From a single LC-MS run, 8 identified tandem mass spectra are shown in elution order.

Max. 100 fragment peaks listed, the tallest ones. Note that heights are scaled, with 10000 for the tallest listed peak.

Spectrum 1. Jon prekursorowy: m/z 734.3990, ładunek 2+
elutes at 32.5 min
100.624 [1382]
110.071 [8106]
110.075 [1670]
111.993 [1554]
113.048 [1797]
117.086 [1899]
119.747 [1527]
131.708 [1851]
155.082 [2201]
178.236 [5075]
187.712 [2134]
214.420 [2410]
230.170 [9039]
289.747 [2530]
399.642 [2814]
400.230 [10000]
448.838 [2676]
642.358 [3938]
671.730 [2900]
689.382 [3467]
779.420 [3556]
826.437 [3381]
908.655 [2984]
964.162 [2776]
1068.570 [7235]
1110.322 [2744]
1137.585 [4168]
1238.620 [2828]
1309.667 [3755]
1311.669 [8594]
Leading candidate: [+229.1629]-TATWHLEPAGR
Posterior probability: 90%
Monoisotopic mass: 1466.7833 Da; Error: +0.1 ppm; Order not fixed by the main ion series: A2-W4, L6-E7, P8-R11
Labelled peaks: 110.071 -> H immonium, 230.170 -> whole tag, 400.230 -> y4, 642.358 -> y6, 689.382 -> b4, 779.420 -> y7, 826.437 -> b5, 1068.570 -> b7, 1137.585 -> y10

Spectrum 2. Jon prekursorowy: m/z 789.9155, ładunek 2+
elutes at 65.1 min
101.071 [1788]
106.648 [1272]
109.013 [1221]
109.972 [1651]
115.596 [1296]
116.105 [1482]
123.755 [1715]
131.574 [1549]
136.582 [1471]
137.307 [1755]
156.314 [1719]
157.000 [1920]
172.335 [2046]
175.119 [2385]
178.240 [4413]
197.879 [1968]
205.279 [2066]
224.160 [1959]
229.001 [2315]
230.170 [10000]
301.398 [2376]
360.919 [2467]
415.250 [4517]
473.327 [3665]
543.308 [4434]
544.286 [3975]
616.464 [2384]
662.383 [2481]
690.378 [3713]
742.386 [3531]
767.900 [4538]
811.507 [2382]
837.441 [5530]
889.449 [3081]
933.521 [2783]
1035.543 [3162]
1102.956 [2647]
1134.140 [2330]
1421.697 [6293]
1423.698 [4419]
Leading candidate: [+229.1629]-GQAGFFPTPGGASR
Posterior probability: 90%
Monoisotopic mass: 1577.8153 Da; Error: +0.7 ppm; Order not fixed by the main ion series: G1-Q2, A3-G4, P7-T8, P9-S13
Labelled peaks: 101.071 -> Q immonium, 175.119 -> y1, 230.170 -> whole tag, 415.250 -> b2, 543.308 -> b4, 544.286 -> y6, 662.383 -> a5, 690.378 -> b5, 742.386 -> y8, 837.441 -> b6, 889.449 -> y9, 1035.543 -> b8

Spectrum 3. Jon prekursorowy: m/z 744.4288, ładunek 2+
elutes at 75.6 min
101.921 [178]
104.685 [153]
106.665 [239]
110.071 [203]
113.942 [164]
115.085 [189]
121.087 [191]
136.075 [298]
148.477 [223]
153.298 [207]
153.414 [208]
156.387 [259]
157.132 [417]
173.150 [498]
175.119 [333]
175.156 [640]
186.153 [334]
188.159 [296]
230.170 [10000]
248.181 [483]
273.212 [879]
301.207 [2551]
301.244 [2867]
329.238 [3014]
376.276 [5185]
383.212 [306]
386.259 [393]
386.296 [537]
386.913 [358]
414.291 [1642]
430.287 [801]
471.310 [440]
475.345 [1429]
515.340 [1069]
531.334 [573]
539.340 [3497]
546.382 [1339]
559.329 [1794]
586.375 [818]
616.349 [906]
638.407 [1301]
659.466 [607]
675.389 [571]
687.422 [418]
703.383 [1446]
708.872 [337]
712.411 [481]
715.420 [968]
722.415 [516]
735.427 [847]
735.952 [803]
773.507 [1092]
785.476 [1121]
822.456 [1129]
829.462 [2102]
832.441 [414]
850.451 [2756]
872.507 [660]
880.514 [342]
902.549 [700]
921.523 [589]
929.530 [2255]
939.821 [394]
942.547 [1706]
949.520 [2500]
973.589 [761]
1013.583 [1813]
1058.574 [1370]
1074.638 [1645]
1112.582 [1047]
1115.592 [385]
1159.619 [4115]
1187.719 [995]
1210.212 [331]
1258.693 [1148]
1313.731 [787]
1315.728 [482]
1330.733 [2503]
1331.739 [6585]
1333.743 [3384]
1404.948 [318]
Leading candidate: [+229.1629]-VTEGSFVYK[+229.1629]
Posterior probability: 99%
Monoisotopic mass: 1486.8437 Da; Error: -0.5 ppm; Order not fixed by the main ion series: none
Labelled peaks: 136.075 -> Y immonium, 230.170 -> whole tag, 301.244 -> a1, 329.238 -> b1, 376.276 -> y1, 430.287 -> b2, 531.334 -> a3, 539.340 -> y2, 559.329 -> b3, 616.349 -> b4, 638.407 -> y3, 675.389 -> a5, 703.383 -> b5, 735.427 -> parent-H2O^2+, 785.476 -> y4, 822.456 -> a6, 832.441 -> b6-H2O, 850.451 -> b6, 872.507 -> y5, 921.523 -> a7, 929.530 -> y6, 949.520 -> b7, 1058.574 -> y7, 1112.582 -> b8, 1159.619 -> y8

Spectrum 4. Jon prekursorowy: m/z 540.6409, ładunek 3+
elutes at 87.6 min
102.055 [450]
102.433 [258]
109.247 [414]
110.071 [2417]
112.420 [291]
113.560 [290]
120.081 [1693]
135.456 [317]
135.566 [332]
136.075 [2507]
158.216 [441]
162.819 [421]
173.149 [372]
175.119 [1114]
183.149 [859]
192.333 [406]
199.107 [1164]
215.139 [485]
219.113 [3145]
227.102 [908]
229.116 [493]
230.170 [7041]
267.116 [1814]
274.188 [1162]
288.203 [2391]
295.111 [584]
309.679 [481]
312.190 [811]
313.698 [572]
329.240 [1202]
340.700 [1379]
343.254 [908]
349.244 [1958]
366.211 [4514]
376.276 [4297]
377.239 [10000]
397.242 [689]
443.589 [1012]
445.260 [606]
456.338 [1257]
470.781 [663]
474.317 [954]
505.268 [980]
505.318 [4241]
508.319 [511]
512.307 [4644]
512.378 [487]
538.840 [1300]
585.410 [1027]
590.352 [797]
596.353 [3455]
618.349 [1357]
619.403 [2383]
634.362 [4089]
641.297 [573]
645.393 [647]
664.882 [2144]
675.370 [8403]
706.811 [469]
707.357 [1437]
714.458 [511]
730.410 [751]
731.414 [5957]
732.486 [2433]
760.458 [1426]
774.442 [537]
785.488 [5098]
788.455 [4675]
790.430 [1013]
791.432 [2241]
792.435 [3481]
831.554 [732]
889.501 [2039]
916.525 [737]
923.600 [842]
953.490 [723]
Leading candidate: [+229.1629]-MSGLGLTPEEK[+229.1629]
Posterior probability: 99%
Monoisotopic mass: 1618.9006 Da; Error: +0.2 ppm; Order not fixed by the main ion series: M1-G3
Labelled peaks: 102.055 -> E immonium, 230.170 -> whole tag, 312.190 -> int. LTP, 366.211 -> y4^2+, 376.276 -> y1, 505.268 -> b3, 505.318 -> y2, 590.352 -> a4, 618.349 -> b4, 634.362 -> y3, 675.370 -> b5, 731.414 -> y4, 760.458 -> a6, 788.455 -> b6, 889.501 -> b7

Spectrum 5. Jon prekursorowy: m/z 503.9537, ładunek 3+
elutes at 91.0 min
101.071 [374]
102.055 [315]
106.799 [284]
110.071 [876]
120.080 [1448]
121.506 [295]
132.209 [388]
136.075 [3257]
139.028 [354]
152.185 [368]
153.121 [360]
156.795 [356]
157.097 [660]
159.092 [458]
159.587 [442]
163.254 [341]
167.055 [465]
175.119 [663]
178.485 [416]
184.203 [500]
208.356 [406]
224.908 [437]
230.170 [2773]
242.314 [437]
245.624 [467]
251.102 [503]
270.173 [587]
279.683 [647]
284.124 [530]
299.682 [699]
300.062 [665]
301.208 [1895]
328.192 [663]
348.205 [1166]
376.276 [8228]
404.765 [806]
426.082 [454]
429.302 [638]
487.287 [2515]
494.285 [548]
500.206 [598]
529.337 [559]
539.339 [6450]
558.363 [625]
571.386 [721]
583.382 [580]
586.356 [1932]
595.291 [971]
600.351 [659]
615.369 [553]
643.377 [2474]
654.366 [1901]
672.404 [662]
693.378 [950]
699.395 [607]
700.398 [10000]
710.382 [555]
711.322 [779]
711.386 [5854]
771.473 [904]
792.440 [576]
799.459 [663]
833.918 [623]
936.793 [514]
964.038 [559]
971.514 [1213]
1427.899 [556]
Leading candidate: [+229.1629]-AWVGGVGDYK[+229.1629]
Posterior probability: 99%
Monoisotopic mass: 1508.8393 Da; Error: -0.0 ppm; Order not fixed by the main ion series: none
Labelled peaks: 136.075 -> Y immonium, 157.097 -> int. VG, 159.092 -> W immonium, 230.170 -> whole tag, 270.173 -> y2^2+, 301.208 -> b1, 376.276 -> y1, 487.287 -> b2, 539.339 -> y2, 558.363 -> a3, 586.356 -> b3, 643.377 -> b4, 654.366 -> y3, 672.404 -> a5, 693.378 -> y4-H2O, 700.398 -> b5, 711.386 -> y4, 771.473 -> a6, 792.440 -> y5-H2O, 799.459 -> b6, 971.514 -> b8

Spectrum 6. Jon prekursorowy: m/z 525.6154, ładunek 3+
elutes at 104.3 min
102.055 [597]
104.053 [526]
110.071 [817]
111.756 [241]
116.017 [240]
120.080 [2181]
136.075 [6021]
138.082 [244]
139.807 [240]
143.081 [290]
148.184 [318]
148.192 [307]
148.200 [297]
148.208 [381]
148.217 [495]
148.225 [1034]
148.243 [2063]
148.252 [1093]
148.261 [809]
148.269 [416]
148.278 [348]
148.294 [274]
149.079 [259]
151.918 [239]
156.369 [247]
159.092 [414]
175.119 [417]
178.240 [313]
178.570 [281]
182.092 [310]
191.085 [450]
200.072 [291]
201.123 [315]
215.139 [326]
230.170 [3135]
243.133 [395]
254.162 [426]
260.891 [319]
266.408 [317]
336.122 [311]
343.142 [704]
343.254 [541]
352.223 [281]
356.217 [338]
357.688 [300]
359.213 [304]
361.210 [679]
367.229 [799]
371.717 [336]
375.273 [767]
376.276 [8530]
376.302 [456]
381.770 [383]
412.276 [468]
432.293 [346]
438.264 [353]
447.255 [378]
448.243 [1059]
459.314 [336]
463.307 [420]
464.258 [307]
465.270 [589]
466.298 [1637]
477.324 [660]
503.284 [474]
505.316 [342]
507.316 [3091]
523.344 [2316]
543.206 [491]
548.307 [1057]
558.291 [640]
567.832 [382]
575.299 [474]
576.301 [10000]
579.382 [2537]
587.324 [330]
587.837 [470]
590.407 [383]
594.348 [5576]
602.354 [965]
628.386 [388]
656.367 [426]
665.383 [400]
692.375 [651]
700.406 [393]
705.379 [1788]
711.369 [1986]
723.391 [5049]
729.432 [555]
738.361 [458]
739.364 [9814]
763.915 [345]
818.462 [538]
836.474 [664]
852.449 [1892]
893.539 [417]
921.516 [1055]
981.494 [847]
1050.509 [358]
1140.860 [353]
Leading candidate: [+229.1629]-MSQYLESMK[+229.1629]
Posterior probability: 99%
Monoisotopic mass: 1573.8250 Da; Error: -0.4 ppm; Order not fixed by the main ion series: none
Labelled peaks: 102.055 -> E immonium, 104.053 -> M immonium, 136.075 -> Y immonium, 215.139 -> int. LE-CO, 230.170 -> whole tag, 243.133 -> int. LE, 254.162 -> y2^2+, 361.210 -> b1, 376.276 -> y1, 448.243 -> b2, 507.316 -> y2, 548.307 -> a3, 558.291 -> b3-H2O, 576.301 -> b3, 594.348 -> y3, 705.379 -> y4-H2O, 711.369 -> a4, 723.391 -> y4, 739.364 -> b4, 818.462 -> y5-H2O, 836.474 -> y5, 852.449 -> b5, 981.494 -> b6, 1050.509 -> b7-H2O

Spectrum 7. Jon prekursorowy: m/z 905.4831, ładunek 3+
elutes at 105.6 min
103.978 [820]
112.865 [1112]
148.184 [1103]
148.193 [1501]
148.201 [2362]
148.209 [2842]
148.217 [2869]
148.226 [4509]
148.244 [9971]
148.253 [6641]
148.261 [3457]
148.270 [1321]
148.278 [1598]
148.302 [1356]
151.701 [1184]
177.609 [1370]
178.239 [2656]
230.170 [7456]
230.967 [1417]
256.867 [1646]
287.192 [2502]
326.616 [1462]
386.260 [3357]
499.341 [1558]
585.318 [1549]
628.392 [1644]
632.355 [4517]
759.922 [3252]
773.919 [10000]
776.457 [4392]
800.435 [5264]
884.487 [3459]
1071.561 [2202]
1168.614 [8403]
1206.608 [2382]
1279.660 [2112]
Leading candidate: [+229.1629]-GVLEGDGC[+57.0215]ATK[+229.1629]PPGLGDMVVQR
Posterior probability: 90%
Monoisotopic mass: 2713.4297 Da; Error: -0.8 ppm; Order not fixed by the main ion series: G5-D6, G7-K11, P13-D17, M18-R22
Labelled peaks: 230.170 -> whole tag, 287.192 -> b1, 386.260 -> b2, 499.341 -> b3, 628.392 -> b4, 632.355 -> y5, 773.919 -> b11^2+, 800.435 -> b6, 1071.561 -> y10, 1168.614 -> y11

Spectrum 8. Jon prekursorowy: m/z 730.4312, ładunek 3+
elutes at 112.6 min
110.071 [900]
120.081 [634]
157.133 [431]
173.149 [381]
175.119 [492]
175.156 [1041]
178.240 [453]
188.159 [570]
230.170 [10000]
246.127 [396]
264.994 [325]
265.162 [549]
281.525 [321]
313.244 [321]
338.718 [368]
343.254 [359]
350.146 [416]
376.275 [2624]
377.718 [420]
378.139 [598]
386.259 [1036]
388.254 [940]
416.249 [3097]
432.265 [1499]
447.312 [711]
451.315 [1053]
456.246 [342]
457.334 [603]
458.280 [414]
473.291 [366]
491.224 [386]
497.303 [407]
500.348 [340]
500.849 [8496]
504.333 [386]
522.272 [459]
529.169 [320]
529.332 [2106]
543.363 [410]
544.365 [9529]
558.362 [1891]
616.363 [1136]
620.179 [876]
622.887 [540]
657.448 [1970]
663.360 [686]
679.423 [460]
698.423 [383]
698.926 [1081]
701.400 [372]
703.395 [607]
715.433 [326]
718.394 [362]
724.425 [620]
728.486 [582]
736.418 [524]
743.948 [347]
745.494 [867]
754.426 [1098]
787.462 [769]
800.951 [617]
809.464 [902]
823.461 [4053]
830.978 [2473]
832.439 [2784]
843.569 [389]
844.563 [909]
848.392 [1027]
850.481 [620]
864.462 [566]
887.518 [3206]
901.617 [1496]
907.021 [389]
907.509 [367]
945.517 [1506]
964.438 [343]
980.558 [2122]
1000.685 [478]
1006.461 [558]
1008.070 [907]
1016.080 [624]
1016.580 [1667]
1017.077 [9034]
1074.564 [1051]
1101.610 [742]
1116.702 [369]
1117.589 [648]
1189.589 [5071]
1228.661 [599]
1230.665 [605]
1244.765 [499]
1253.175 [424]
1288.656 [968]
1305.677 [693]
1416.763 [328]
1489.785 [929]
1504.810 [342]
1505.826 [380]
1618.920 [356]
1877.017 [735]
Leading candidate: [+229.1629]-WLSSEIEDVK[+229.1629]PAK[+229.1629]
Posterior probability: 99%
Monoisotopic mass: 2188.2712 Da; Error: +0.3 ppm; Order not fixed by the main ion series: none
Labelled peaks: 230.170 -> whole tag, 376.275 -> y1, 388.254 -> a1, 416.249 -> b1, 447.312 -> y2, 451.315 -> y4^2+, 457.334 -> int. VK[+229.1629], 500.849 -> y5^2+, 529.332 -> b2, 544.365 -> y3, 558.362 -> y6^2+, 616.363 -> b3, 622.887 -> y7^2+, 679.423 -> y8^2+, 701.400 -> int. EDVK[+229.1629], 703.395 -> b4, 724.425 -> parent-H2O^3+, 743.948 -> y9^2+, 787.462 -> y10^2+, 823.461 -> b10^2+, 830.978 -> y11^2+, 832.439 -> b5, 887.518 -> y12^2+, 901.617 -> y4, 907.509 -> b12^2+, 945.517 -> b6, 1000.685 -> y5, 1074.564 -> b7, 1189.589 -> b8, 1244.765 -> y7, 1288.656 -> b9

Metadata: Sample: Felis catus. Recorded for this sample: material: kidney medulla. Digestion: trypsin. Spectrometer: Orbitrap Fusion Lumos.